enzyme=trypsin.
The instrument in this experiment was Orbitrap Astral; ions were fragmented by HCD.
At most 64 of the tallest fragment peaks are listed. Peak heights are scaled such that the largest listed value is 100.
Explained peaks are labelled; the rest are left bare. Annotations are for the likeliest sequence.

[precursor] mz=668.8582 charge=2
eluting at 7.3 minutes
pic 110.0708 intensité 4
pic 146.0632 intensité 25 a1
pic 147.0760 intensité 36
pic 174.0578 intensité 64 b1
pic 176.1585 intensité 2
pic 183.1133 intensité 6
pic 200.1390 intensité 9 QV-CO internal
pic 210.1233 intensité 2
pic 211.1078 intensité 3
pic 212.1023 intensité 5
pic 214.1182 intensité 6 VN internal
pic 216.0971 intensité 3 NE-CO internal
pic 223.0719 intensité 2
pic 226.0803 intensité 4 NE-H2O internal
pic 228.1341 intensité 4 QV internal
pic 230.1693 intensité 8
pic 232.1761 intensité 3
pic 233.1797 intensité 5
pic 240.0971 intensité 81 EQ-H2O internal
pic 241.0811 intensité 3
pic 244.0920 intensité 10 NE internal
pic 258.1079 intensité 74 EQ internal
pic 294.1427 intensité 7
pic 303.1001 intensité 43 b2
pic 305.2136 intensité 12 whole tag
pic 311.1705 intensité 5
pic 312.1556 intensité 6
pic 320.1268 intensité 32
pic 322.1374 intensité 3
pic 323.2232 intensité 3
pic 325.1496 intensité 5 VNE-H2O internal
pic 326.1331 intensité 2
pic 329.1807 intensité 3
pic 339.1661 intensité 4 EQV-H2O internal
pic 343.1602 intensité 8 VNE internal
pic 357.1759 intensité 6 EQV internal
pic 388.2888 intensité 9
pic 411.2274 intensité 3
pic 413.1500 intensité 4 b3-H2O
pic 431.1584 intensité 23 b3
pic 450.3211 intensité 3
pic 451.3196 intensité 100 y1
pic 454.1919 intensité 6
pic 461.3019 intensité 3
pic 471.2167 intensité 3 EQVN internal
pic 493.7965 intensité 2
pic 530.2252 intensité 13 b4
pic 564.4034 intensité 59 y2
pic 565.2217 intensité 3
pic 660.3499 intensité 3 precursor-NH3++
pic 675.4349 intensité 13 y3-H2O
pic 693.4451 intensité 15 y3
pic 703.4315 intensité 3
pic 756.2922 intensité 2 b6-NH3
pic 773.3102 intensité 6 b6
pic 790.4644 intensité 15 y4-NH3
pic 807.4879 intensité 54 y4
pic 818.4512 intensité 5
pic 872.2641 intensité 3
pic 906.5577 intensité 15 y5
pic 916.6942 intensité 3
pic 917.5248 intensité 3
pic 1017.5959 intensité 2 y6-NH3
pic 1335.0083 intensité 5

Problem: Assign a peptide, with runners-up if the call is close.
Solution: (+42.01)-MEQVNELK(+304.21)
Posterior probability: 99%
Also possible: n/a

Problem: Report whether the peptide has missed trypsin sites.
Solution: Zero missed sites.

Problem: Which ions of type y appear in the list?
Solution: y1, y2, y3, y4 and y5.

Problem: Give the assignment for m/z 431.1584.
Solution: m/z 431.1584 = b3; the first 3 residues (MEQ), charge 1+.